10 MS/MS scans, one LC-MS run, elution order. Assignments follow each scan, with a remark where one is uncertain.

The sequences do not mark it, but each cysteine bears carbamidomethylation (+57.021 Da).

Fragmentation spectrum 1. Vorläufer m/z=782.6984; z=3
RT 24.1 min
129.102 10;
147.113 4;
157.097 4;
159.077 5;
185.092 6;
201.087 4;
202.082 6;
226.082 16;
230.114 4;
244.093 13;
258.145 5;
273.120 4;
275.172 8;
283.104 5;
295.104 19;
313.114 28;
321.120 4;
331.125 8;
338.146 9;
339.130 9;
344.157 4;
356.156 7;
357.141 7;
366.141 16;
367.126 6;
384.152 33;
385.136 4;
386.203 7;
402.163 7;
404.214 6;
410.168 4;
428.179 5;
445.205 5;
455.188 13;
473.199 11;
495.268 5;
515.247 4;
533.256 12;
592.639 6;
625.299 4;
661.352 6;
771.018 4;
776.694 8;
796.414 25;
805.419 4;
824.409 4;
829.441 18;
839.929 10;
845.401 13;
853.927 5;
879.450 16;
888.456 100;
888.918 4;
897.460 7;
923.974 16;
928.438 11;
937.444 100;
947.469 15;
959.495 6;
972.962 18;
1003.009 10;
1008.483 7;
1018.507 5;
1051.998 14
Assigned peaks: 147.113 y1 +K, 275.172 y2 +Q, 404.214 y3 +E, 533.256 y4 +E, 661.352 y5 +K, 829.441 y7 +PA, 845.401 y15(2+), 888.918 y16(2+) +S, 937.444 y17(2+) +P, 972.962 y18(2+) +A, 1008.483 y19(2+) +A, 1051.998 y20(2+) +S, 244.093 b2 +EN, 331.125 b3 +S, 402.163 b4 +A, 473.199 b5 +A, 129.102 y1-H2O, 258.145 y2-NH3, 386.203 y3-H2O, 515.247 y4-H2O, 796.414 y15-H3PO4(2+), 839.929 y16-H3PO4(2+), 888.456 y17-H3PO4(2+), 928.438 y17-H2O(2+), 923.974 y18-H3PO4(2+), 959.495 y19-H3PO4(2+), 1003.009 y20-H3PO4(2+), 226.082 b2-H2O, 313.114 b3-H2O, 384.152 b4-H2O, 385.136 b4-NH3, 455.188 b5-H2O, 445.205 a5, 776.694 prec-H2O(3+), 157.097 PS-CO internal, 159.077 SA internal, 185.092 PS internal, 202.082 NS internal, 230.114 SAA internal, 273.120 NSA internal, 344.157 NSAA internal, 495.268 PSPGR internal
Interpretation: ENSAAPSPGRPQSAS[Phospho]PAKEEQK
Assignment confidence: leaning, 80%
Alternative assignments: ENSAAPSPGRPQS[Phospho]ASPAKEEQK - doubtful, 15%
Protein match: Paralemmin-1 (Palm, Q9Z0P4); Residues: 110-131

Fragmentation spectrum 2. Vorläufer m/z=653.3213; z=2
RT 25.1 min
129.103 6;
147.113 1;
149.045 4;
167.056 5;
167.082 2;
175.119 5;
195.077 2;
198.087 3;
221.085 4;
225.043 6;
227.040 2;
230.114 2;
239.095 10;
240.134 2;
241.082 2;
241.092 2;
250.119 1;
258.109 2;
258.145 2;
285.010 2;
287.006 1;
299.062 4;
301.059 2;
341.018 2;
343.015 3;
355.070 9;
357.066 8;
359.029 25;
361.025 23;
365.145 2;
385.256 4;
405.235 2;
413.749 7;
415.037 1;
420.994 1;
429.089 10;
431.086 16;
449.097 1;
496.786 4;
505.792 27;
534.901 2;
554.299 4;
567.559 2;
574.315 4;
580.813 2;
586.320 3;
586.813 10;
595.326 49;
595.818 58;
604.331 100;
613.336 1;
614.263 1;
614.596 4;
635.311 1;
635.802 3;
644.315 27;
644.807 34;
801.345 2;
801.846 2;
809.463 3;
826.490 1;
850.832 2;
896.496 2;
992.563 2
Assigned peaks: 175.119 y1 +R, 385.256 y3 +PI, 826.490 y7, 413.749 y7(2+), 505.792 y9(2+) +PS, 809.463 y7-NH3, 405.235 y7-NH3(2+), 896.496 y8-NH3, 992.563 y9-H2O, 496.786 y9-H2O(2+), 198.087 b2-H3PO4, 604.331 prec-H3PO4(2+), 644.315 prec-H2O(2+), 644.807 prec-NH3(2+)
Interpretation: QS[Phospho]PSPSTRPIR
Assignment confidence: fairly confident, 85%
Precursor error: +3.2 ppm; Protein match: Serine/arginine repetitive matrix protein 1 (Srrm1, Q52KI8); Residues: 730-740

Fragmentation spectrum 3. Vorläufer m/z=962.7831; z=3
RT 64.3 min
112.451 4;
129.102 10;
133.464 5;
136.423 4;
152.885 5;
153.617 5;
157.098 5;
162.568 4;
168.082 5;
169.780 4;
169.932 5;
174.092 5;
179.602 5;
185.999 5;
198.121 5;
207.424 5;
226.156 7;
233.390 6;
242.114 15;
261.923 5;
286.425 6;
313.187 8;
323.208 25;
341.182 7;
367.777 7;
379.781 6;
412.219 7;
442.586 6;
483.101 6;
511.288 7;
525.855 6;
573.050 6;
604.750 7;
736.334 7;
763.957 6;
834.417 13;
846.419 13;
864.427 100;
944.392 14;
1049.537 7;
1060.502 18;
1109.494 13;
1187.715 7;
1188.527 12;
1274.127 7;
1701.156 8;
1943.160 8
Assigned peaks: 1109.494 y21(2+), 1188.527 y23(2+) +SA, 242.114 b3 +SPG, 341.182 b4 +V, 412.219 b5 +A, 511.288 b6 +V, 129.102 y1-H2O, 1060.502 y21-H3PO4(2+), 1274.127 y26-H3PO4(2+), 157.098 a2, 313.187 a4, 323.208 PPK internal
Interpretation: SPGVAVSAPPKPQSPAQNAASSQDGS[Phospho]QDK
Assignment confidence: doubtful, 15%
Alternative assignments: SPGVAVSAPPKPQSPAQNAAS[Phospho]SQDGSQDK - doubtful, 15%; SPGVAVSAPPKPQSPAQNAASS[Phospho]QDGSQDK - doubtful, 15%; SPGVAVSAPPKPQS[Phospho]PAQNAASSQDGSQDK - doubtful, 10%

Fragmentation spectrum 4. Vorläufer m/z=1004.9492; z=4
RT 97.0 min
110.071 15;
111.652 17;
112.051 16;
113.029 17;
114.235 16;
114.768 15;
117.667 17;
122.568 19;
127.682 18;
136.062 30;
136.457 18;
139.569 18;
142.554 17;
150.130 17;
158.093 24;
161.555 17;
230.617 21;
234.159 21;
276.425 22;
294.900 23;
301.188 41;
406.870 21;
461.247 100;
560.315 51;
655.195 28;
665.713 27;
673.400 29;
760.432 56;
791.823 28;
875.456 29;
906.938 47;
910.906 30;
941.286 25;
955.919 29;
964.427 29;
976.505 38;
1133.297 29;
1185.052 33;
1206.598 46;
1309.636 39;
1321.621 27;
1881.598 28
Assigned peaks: 461.247 y4, 560.315 y5 +V, 673.400 y6 +L, 760.432 y7 +S, 875.456 y8 +D, 976.505 y9 +T, 1206.598 y11 +TE, 1321.621 y12 +D, 1309.636 b13, 158.093 y1-NH3, 1185.052 b24-H3PO4(2+), 110.071 immonium H
Interpretation: TGGIGDSRPPSFHPHAS[Phospho]GGSQENLDNDTETDSLVSAQR
Assignment confidence: tentative, 45%
Alternative assignments: TGGIGDSRPPSFHPHASGGS[Phospho]QENLDNDTETDSLVSAQR - doubtful, 35%

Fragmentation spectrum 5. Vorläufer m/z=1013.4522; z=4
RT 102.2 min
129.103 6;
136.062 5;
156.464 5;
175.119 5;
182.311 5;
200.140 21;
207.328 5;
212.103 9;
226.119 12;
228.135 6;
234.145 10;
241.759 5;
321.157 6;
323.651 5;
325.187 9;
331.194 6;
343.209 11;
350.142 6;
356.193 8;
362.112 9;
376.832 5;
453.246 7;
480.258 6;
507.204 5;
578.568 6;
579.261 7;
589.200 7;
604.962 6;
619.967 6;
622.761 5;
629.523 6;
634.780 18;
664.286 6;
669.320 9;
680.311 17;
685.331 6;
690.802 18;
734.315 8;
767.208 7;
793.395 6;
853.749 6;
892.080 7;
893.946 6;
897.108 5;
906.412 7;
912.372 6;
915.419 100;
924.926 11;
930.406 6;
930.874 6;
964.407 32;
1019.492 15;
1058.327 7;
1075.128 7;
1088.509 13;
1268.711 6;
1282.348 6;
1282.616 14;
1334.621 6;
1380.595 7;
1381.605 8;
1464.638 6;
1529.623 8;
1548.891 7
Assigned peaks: 234.145 y2 +SK, 579.261 y5 +SEE, 680.311 y6 +T, 793.395 y7 +L, 1019.492 y9 +PE, 1380.595 y12 +PPS[Phospho], 690.802 y12(2+), 734.315 y13(2+) +S, 228.135 b2 +NI, 356.193 b3 +Q, 129.103 y1-H2O, 1088.509 y10-H3PO4, 1282.616 y12-H3PO4, 685.331 y13-H3PO4(2+), 912.372 b8-NH3, 200.140 a2, 325.187 PQV internal, 362.112 PPS[Phospho] internal, 453.246 QPQV internal, 669.320 PQVQTD internal, 1381.605 y12 iso1
Interpretation: NIQQDNSEAGTQPQVQTDGQQTSQSPPS[Phospho]PELTSEESK
Assignment confidence: fairly confident, 90%
Precursor error: +4.6 ppm; Protein match: Heat shock protein 105 kDa (Hsph1, Q61699); Residues: 531-567

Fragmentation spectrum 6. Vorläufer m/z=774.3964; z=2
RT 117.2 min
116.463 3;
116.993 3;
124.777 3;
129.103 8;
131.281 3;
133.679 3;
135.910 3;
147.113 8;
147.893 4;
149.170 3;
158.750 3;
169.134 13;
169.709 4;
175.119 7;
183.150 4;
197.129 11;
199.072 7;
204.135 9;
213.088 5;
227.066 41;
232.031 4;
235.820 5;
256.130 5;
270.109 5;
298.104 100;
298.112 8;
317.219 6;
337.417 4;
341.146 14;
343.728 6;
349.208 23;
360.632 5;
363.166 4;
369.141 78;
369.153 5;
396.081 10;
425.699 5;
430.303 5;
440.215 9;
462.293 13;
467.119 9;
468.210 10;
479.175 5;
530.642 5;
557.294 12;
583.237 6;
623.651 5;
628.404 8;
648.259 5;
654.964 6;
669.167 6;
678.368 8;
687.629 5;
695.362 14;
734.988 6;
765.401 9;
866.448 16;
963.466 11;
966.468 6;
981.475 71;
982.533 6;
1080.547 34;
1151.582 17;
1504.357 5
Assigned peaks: 147.113 y1 +K, 204.135 y2 +G, 317.219 y3 +L, 430.303 y4 +I, 628.404 y6 +PT, 966.468 y9 +NGS[Phospho], 695.362 y13(2+), 256.130 b3 +SAP, 129.103 y1-H2O, 982.533 y10-H3PO4
Interpretation: SAPVINNGS[Phospho]PTILGK
Assignment confidence: fairly confident, 90%
Precursor error: +1.7 ppm; Protein match: Metastasis-associated protein MTA1 (Mta1, Q8K4B0); Residues: 568-582

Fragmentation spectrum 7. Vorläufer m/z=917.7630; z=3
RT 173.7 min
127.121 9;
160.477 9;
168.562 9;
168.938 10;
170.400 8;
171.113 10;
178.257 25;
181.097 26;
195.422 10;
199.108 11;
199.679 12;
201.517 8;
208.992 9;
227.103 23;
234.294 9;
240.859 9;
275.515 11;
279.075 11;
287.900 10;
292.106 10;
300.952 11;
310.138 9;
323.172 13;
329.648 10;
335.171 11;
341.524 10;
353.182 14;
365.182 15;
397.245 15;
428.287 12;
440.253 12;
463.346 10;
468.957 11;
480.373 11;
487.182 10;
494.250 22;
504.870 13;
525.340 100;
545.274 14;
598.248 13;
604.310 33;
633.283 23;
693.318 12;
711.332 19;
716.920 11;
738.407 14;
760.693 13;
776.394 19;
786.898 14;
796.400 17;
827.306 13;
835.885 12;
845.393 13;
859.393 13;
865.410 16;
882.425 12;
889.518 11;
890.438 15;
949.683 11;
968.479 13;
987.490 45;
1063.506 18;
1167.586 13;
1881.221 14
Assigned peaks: 428.287 y4, 525.340 y5 +P, 890.438 y8 +PST[Phospho], 987.490 y9 +P, 494.250 y9(2+), 633.283 y11(2+) +PT[Phospho], 171.113 b2 +LG, 711.332 b7, 865.410 b9 +PG, 1063.506 b11 +PT, 889.518 y9-H3PO4, 1167.586 y11-H3PO4, 835.885 y15-H2O(2+), 693.318 b7-H2O, 323.172 PPQ internal, 353.182 PGPT internal
Interpretation: LGEQGPEPGPTPPQTPT[Phospho]PPST[Phospho]PPLAK
Assignment confidence: tentative, 55%
Alternative assignments: LGEQGPEPGPTPPQTPT[Phospho]PPS[Phospho]TPPLAK - doubtful, 25%; LGEQGPEPGPTPPQT[Phospho]PTPPST[Phospho]PPLAK - doubtful, 5%
Protein match: Rho GTPase-activating protein 17 (Arhgap17, Q3UIA2); Residues: 720-745

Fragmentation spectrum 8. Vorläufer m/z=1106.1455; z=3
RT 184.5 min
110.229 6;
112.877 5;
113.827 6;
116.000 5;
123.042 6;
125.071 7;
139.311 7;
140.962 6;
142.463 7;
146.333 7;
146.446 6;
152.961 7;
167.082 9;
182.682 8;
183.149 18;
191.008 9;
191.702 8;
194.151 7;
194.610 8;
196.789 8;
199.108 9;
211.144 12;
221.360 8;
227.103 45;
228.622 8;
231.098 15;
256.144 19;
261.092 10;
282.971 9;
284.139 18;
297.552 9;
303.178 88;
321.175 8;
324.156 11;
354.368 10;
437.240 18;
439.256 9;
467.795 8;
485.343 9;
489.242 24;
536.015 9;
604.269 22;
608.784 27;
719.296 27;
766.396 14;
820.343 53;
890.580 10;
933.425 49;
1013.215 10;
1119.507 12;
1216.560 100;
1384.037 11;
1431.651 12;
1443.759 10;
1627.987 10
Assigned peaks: 303.178 y2 +QR, 489.242 y4 +AD, 604.269 y5 +D, 719.296 y6 +D, 820.343 y7 +T, 933.425 y8 +L, 1119.507 y9 +W, 1216.560 y10 +P, 608.784 y10(2+), 1431.651 y12 +SQ, 231.098 b2 +ET, 766.396 b7, 183.149 PL-CO internal, 199.108 TP internal, 211.144 PL internal, 227.103 PE internal, 256.144 PW-CO internal, 284.139 PW internal, 324.156 PEP internal, 437.240 PEPL internal, 439.256 EPLV internal
Interpretation: ETPEPLVEEGPQS[Phospho]PEGESQPWLTDDADQR
Assignment confidence: fairly confident, 85%
Precursor error: +1.6 ppm; Protein match: Capping protein-inhibiting regulator of actin dynamics (Cracd, Q5PR69); Residues: 481-509

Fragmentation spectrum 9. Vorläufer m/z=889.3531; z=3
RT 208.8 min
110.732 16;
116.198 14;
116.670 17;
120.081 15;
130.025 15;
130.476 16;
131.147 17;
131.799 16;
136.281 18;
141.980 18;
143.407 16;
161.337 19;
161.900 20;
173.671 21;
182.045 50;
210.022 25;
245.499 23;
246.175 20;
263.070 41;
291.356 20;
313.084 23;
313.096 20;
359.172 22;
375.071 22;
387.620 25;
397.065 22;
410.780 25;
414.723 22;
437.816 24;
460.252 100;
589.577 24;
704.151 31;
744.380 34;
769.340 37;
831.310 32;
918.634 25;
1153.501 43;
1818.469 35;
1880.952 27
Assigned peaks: 460.252 y4, 744.380 y6 +FH, 263.070 b2 +DM[Oxidation], 1153.501 y21-H3PO4(2+), 359.172 PGGF internal, 120.081 immonium F
Interpretation: DM[Oxidation]PGGFLFDGLS[Phospho]DDEDDFHPSTR
Assignment confidence: tentative, 60%

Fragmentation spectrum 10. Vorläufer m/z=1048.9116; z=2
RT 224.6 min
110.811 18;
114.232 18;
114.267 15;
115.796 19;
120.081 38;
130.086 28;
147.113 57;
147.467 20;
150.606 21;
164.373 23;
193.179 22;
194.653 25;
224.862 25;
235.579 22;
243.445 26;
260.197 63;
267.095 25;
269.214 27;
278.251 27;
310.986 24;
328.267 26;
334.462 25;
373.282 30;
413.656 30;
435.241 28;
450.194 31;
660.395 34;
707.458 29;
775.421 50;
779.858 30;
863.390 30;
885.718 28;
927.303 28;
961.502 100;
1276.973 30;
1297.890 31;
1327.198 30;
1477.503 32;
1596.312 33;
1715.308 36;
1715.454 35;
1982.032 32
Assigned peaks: 147.113 y1 +K, 260.197 y2 +I, 373.282 y3 +L, 660.395 y6 +DTA, 775.421 y7 +D, 961.502 y8 +W, 130.086 y1-NH3
Interpretation: GTGQS[Phospho]DDS[Phospho]DIWDDTALIK
Assignment confidence: leaning, 65%
Alternative assignments: GT[Phospho]GQSDDS[Phospho]DIWDDTALIK - doubtful, 15%; GT[Phospho]GQS[Phospho]DDSDIWDDTALIK - doubtful, 10%
Protein match: Survival motor neuron protein (Smn1, P97801); Residues: 21-38

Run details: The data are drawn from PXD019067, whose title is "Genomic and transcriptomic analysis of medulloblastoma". The sample was obtained from Mus musculus. Primary cerebellar neural progenitor cells, trypsin digestion, phosphopeptide analysis; nano-LC (EASY-nLC 1200, PepMap C18, 260 min gradient) on Orbitrap Fusion Lumos, data-dependent HCD MS/MS, label-free; PEAKS Studio 8.5. Recorded for this sample: material: cerebellar neural progenitor cells (primary culture); extract: phosphopeptides. Proteolysis: trypsin.